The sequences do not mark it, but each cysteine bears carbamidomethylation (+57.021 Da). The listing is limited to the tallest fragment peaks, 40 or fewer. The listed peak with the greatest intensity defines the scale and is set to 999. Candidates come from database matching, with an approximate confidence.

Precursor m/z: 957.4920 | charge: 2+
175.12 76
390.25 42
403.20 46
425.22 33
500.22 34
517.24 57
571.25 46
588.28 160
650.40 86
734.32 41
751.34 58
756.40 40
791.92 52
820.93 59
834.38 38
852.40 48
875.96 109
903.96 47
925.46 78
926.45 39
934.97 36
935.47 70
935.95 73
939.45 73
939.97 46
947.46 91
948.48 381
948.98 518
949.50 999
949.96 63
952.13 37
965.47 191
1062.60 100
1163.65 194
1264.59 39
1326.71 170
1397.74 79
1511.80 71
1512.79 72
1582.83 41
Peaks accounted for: 175.12 = y1, 390.25 = y3, 650.40 = y5, 949.50 = y8, 1062.60 = y9, 1163.65 = y10, 1326.71 = y11, 1397.74 = y12, 1511.80 = y13, 756.40 = y13(2+), 1582.83 = y14, 791.92 = y14(2+), 875.96 = y16(2+), 403.20 = b4, 517.24 = b5, 588.28 = b6, 751.34 = b7, 852.40 = b8, 965.47 = b9, 1264.59 = b12, 500.22 = b5-NH3, 571.25 = b6-NH3, 734.32 = b7-NH3, 834.38 = b8-H2O, 947.46 = b9-H2O, 948.48 = p-H2O(2+), 948.98 = p-NH3(2+), 425.22 = internal PAANA
Rank 1: YPAANAYTIPSDFISKR
Reliability: secure, 99%
Next best: none close
Modifications: none | Calculated mass: 1912.9683 Da | Observed mass: 1912.969 Da

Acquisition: Sample conditions: run type: standard. Ions fragmented via HCD. Origin: chemical peptide synthesis.